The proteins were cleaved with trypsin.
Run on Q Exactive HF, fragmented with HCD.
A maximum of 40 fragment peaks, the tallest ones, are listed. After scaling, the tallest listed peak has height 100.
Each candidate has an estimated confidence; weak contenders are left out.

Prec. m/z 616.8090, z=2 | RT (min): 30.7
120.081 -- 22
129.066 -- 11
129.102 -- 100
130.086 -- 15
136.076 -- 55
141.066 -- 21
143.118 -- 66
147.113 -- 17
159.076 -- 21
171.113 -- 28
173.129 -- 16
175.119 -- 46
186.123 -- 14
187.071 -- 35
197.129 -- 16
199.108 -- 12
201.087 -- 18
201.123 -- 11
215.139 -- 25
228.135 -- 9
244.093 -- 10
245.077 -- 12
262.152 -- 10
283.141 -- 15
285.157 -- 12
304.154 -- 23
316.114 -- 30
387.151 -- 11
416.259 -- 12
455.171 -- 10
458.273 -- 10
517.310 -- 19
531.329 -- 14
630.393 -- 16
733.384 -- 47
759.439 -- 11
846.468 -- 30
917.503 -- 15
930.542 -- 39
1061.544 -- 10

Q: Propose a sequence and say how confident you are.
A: ADEALDSGLVSR [very strong, 99%]

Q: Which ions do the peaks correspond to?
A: a(2) 159.076, y(1) 175.119, b(2) 187.071, y(2) 262.152, b(3) 316.114, b(4) 387.151, y(5) 531.329, y(7) 733.384, y(8) 846.468, y(9) 917.503

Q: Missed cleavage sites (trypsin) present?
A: None were missed.